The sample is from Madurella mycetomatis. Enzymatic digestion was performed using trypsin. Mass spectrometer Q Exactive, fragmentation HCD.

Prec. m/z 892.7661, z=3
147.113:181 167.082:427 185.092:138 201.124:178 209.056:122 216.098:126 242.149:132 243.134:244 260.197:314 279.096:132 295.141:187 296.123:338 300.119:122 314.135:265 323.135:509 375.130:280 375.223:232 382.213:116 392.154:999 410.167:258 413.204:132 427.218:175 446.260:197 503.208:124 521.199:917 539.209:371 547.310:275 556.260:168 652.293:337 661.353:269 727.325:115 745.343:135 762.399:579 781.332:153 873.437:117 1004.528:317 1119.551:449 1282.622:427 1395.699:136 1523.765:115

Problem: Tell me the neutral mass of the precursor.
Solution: 2675.276 Da, found by subtracting 1.00728 from the m/z and multiplying the difference by 3.

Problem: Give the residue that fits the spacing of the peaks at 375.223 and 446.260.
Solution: The residue matching the gap of 71.037 is alanine (A), residue mass 71.037.

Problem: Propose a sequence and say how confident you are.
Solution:
* [Gln->pyro-Glu]-QNPSELETSIAGALYDLETNTADLK (near certain, 99%)

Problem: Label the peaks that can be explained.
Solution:
y1	147.11
internal PS-H2O	167.08
internal PS	185.09
internal SI	201.12
b2-NH3	209.06
internal TN	216.10
internal IAG	242.15
internal EL	243.13
y2	260.20
internal YD	279.10
a3	295.14
internal PSE-H2O	296.12
internal PSE	314.14
b3	323.14
y3	375.22
b4-H2O	392.15
b4	410.17
internal PSEL	427.22
y4	446.26
b5-H2O	521.20
b5	539.21
y5	547.31
internal PSELE	556.26
b6	652.29
y6	661.35
y7	762.40
b7	781.33
y8-H2O	873.44
y9	1004.53
y10	1119.55
y11	1282.62
y12	1395.70
y14	1523.77

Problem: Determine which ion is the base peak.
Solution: m/z 392.154 is labelled b4-H2O, which refers to the first 4 residues (QNPS), charge 1+ after loss of water.